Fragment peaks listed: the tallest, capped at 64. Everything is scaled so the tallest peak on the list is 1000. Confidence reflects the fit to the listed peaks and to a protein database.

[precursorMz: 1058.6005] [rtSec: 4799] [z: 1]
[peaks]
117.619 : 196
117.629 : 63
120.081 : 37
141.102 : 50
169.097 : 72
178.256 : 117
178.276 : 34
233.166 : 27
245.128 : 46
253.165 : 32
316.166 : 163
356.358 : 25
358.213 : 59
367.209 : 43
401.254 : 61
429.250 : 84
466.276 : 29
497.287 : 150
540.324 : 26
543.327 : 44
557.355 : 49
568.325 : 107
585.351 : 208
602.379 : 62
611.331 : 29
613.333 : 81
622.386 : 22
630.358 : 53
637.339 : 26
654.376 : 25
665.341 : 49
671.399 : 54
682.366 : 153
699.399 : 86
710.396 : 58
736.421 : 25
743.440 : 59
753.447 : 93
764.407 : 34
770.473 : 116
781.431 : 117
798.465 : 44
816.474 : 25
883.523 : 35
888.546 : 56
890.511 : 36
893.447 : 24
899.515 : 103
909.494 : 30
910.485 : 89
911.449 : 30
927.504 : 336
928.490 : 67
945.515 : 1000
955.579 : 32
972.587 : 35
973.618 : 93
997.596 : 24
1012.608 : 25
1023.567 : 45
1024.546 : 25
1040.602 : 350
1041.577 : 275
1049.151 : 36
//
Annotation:
630.36,y5
743.44,y6 +L
890.51,y7 +F
169.10,b2 +AP
316.17,b3 +F
429.25,b4 +L
585.35,b5 +R
699.40,b6 +N
798.47,b7 +V
927.50,b8 +E
613.33,y5-NH3
568.33,b5-NH3
682.37,b6-NH3
781.43,b7-NH3
909.49,b8-H2O
910.49,b8-NH3
141.10,a2
401.25,a4
557.36,a5
671.40,a6
899.52,a8
1041.58,precursor-NH3
245.13,int. PF
358.21,int. PFL
120.08,Imm-F
Top hit: APFLRNVEL
Confidence in the match: confident
Mods: none; Precursor mass error: +1.1 ppm; Matched intensity: 43%; Cleavages seen: 7 of 8; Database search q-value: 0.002; Protein: CCR4-NOT transcription complex subunit 1 (CNOT1, A5YKK6); Residues: 2076-2084; Observed mass: 1057.593 Da

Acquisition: The sample analysed here came from Homo sapiens. Recorded for this sample: clinical group: acute myeloid leukemia; extract: HLA-bound peptides (immunoprecipitation). Was there a digestion step? No, the peptides were measured without protease treatment. Which fragmentation method? HCD.